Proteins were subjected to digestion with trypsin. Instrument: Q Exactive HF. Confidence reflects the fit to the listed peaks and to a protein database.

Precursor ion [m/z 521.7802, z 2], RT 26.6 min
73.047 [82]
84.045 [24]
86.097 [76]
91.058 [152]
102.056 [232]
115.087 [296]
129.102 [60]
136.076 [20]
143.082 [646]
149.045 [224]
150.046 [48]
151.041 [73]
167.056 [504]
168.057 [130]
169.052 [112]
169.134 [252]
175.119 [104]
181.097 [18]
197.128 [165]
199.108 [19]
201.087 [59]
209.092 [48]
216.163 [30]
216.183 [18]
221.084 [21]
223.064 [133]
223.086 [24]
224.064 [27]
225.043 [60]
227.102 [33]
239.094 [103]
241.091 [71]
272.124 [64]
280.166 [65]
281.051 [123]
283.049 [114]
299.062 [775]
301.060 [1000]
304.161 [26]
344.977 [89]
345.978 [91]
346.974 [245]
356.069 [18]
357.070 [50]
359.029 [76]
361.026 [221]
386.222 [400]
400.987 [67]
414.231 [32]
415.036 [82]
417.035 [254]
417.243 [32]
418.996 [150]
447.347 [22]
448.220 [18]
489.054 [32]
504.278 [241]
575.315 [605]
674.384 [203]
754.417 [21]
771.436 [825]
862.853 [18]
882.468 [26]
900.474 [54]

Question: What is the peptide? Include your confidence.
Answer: AAEPVASLER (very strong)

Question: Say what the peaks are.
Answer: {"y7": 771.436, "b2": 143.082, "y5": 575.315, "y7^2": 386.222, "a2": 115.087, "y4": 504.278, "imm(E)": 102.056, "y6": 674.384, "y1": 175.119, "imm(L/I)": 86.097, "b3": 272.124, "y8": 900.474, "y3": 417.243, "y2": 304.161, "y8-H2O": 882.468, "imm(E-H2O)": 84.045, "y7-NH3": 754.417}

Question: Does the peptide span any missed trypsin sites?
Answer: Zero.

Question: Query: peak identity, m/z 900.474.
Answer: Peak at m/z 900.474, assigned y8: the last 8 residues (EPVASLER), charge 1+.

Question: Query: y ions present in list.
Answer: y1, y2, y3, y4, y5, y6, y7 and y8.

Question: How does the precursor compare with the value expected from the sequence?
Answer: Calc. m/z 521.7800, error +0.4 ppm.